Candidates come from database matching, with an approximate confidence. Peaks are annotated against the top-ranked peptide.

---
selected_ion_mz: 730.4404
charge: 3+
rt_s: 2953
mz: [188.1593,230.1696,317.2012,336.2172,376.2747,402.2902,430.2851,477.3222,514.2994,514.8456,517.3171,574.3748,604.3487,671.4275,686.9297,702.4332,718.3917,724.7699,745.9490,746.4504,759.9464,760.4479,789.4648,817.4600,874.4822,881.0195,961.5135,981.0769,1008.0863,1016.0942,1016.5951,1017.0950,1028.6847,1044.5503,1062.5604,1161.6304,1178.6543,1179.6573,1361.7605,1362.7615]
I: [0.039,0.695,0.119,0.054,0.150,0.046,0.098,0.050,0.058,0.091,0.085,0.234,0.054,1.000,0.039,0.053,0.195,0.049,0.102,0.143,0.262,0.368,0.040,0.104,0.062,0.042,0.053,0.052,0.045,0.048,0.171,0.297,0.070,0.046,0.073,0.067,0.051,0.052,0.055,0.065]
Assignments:
intact tag 230.1696
b1 317.2012
y4^2 336.2172
y1 376.2747
a2 402.2902
b2 430.2851
y2 477.3222
y5^2 514.8456
b3 517.3171
y3 574.3748
b4 604.3487
y4 671.4275
y9^2 686.9297
b5 718.3917
precursor-NH3^3 724.7699
b11^2 759.9464
b11^2 isotope 760.4479
a6 789.4648
b6 817.4600
b7 874.4822
b8 961.5135
y5 1028.6847
b9-H2O 1044.5503
b9 1062.5604
b10 1161.6304
First choice: [TMT6plex]-SLSSNVGSTVK[TMT6plex]PPTK[TMT6plex]
P(correct): 99%
Precursor mass error: -1.9 ppm | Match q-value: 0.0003 | Taxon: Drosophila melanogaster | Measured neutral mass: 2188.299 Da

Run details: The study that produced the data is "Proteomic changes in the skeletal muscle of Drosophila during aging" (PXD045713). Sample: Drosophila melanogaster. Recorded for this sample: run type: fraction series; strain: w1118; material: thorax (skeletal muscle), male; mixed conditions: age 1 week and 8 weeks; fraction: 4. Peptides were generated by digestion with trypsin. Measured on Orbitrap Fusion (HCD).